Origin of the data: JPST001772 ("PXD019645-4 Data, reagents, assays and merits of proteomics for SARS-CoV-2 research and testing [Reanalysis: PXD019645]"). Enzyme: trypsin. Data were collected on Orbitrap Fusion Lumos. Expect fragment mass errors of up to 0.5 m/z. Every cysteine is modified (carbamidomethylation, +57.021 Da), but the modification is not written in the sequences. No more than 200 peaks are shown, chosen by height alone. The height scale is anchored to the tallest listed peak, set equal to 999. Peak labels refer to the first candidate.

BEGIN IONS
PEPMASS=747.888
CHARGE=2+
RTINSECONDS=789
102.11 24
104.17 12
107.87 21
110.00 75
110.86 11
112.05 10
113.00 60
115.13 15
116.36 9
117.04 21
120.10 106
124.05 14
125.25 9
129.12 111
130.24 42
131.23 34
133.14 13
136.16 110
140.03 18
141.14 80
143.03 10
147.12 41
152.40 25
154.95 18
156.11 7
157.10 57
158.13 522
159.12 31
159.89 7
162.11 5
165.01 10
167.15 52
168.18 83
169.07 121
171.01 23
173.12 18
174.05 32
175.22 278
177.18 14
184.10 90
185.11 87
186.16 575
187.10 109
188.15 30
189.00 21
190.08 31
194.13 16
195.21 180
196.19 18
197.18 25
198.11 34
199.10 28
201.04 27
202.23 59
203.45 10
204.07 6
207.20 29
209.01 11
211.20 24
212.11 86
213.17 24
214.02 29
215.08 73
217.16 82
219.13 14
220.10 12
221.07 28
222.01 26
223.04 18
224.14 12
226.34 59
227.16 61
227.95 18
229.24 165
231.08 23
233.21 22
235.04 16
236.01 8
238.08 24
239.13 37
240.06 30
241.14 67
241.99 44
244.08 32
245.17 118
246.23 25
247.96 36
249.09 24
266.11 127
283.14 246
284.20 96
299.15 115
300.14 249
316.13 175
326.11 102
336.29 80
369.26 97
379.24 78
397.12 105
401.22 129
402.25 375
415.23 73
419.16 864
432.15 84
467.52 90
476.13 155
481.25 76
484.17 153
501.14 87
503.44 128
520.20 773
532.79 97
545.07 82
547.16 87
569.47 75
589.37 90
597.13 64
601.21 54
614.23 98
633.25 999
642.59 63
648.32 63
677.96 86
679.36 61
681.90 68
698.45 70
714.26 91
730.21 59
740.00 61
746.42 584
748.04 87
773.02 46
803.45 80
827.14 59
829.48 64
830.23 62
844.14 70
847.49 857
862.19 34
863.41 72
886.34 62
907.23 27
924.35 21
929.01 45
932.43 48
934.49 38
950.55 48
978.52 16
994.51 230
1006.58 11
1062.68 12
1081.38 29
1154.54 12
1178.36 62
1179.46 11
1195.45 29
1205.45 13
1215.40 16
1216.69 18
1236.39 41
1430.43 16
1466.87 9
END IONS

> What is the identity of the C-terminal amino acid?
R = arginine.

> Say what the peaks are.
175.22: y1
419.16: y3
520.20: y4
633.25: y5
847.49: y7
994.51: y8
186.16: b2
300.14: b3
501.14: b5
648.32: b6
157.10: y1-18
401.22: y3-18
402.25: y3-17
829.48: y7-18
168.18: b2-18
169.07: b2-17
283.14: b3-17
397.12: b4-17
484.17: b5-17
158.13: a2
120.10: Imm-F

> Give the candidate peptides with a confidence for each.
NANNSFTIITPFR
Estimated probability: 0.99
Could also be: nothing close